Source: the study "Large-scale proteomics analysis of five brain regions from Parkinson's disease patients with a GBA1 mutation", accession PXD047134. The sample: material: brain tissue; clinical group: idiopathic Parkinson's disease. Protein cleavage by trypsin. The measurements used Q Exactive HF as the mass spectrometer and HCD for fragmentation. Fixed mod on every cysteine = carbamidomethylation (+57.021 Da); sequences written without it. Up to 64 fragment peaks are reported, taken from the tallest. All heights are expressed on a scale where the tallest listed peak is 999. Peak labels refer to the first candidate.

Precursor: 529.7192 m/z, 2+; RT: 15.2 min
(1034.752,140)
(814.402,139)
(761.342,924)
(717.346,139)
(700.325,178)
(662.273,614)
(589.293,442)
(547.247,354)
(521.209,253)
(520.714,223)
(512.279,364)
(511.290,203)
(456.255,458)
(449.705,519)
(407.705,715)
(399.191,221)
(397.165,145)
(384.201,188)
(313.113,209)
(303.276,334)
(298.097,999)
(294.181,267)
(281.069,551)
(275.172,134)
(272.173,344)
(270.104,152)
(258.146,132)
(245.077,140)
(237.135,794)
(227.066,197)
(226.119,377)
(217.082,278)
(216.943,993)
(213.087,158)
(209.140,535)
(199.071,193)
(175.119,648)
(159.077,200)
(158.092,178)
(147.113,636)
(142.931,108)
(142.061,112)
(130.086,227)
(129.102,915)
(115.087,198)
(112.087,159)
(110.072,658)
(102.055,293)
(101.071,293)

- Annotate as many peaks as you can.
    175.119 y1 +R
  547.247 y4 +ENE
  662.273 y5 +D
  761.342 y6 +V
  449.705 y7^2 +H
  298.097 b2 +CH
  397.165 b3 +V
  158.092 y1-NH3
  270.104 a2
  520.714 parent-H2O^2
  521.209 parent-NH3^2
  102.055 immonium E
  110.072 immonium H
  112.087 immonium R-NH3

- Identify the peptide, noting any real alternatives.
  CHVDENER (confidence 99%)

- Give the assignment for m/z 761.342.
  Assignment for m/z 761.342: y6, i.e. the last 6 residues (VDENER), charge 1+.

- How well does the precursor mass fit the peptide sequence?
  The deviation from the calculated m/z of 529.7196 is -0.8 ppm.

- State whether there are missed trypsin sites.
  None.